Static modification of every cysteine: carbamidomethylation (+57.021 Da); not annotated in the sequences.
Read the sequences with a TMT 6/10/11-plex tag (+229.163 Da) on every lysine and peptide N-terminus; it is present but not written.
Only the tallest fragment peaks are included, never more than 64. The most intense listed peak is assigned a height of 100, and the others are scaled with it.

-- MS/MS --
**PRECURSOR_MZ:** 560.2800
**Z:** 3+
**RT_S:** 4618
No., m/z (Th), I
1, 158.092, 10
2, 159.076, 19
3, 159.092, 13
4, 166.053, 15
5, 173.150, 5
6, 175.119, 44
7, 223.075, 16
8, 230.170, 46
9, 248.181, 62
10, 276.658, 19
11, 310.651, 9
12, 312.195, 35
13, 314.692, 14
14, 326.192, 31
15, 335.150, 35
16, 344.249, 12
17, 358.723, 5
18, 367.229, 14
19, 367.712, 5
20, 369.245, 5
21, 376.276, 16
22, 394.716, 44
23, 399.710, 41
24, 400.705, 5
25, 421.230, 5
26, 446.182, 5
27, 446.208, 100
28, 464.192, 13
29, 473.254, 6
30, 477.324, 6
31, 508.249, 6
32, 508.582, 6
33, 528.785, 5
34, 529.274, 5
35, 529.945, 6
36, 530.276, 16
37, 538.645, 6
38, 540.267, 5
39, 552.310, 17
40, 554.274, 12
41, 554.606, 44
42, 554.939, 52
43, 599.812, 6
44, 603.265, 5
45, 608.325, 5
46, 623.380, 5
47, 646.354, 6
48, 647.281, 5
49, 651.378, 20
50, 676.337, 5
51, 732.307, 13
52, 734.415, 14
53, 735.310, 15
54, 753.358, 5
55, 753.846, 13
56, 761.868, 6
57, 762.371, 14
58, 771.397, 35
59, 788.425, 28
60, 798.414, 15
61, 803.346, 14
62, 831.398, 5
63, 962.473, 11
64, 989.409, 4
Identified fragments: 175.119 = y1, 335.150 = y2, 464.192 = y3, 310.651 = y4++, 446.208 = y7++, 647.281 = y10++, 788.425 = b4, 394.716 = b4++, 530.276 = b7++, 608.325 = b8++, 158.092 = y1-NH3, 446.182 = y3-H2O, 603.265 = y4-NH3, 732.307 = y5-NH3, 803.346 = y6-NH3, 989.409 = y8-NH3, 771.397 = b4-NH3, 421.230 = b5-H2O++, 599.812 = b8-NH3++, 554.274 = precursor-H2O+++, 554.606 = precursor-NH3+++, 159.092 = imm(W), 230.170 = intact tag, 554.939 = precursor-NH3+++ M+1
Peptide: RTWDAAERECR [very strong]
Modifications: only the fixed ones; Elemental formula: C66[13C]4H112N23[15N]O22S; Theoretical neutral mass: 1677.8208 Da; Precursor error: -1.6 ppm; Neutral mass: 1677.818 Da

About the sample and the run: Source species: Homo sapiens. Sample conditions: material: lung tissue; clinical group: never-smoker lung adenocarcinoma without EGFR or ALK alteration; extract: tryptic peptides, high-pH reversed-phase fraction, global proteome; fraction: 1. Protein digestion was performed with trypsin. Tandem mass spectra were obtained on Q Exactive by means of HCD fragmentation.